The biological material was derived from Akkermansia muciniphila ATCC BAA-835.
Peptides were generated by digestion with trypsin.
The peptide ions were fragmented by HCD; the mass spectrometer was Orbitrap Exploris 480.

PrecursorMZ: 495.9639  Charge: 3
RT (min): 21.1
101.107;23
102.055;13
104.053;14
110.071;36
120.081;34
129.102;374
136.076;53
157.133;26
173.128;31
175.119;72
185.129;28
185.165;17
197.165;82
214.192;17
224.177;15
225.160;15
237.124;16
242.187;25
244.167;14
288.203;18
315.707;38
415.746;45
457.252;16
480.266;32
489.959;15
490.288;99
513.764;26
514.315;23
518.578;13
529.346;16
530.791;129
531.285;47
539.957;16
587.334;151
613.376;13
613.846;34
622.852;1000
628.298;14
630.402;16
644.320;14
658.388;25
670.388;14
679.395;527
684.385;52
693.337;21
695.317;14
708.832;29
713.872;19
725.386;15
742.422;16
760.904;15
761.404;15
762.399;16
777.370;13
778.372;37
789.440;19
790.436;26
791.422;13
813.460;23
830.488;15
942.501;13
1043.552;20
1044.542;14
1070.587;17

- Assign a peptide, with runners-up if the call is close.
  * KIALTEAEVSLRR	almost certain, 99%

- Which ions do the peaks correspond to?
  m/z 622.852: y11++
m/z 679.395: y12++
m/z 587.334: y10++
m/z 530.791: y9++
m/z 490.288: p-NH3+++
m/z 175.119: y1+
m/z 415.746: y7++
m/z 315.707: y5++
m/z 613.846: y11-H2O++
m/z 480.266: y8++
m/z 185.129: internal IA
m/z 157.133: internal IA-CO
m/z 242.187: b2+
m/z 813.460: y7-NH3+
m/z 514.315: y4-NH3+
m/z 101.107: a1+
m/z 1043.552: y9-NH3+
m/z 214.192: a2+
m/z 630.402: y5+
m/z 742.422: y6-NH3+
m/z 224.177: b2-H2O+
m/z 225.160: b2-NH3+
m/z 489.959: p-H2O+++
m/z 830.488: y7+
m/z 670.388: y12-H2O++
m/z 942.501: y8-NH3+
m/z 102.055: Imm-E
m/z 613.376: y5-NH3+

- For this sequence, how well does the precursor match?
  A theoretical m/z of 495.9631 puts the error at +1.6 ppm.

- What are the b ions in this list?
  b2.

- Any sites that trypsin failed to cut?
  Missed cleavages: 2; C-terminal to K1 and R12.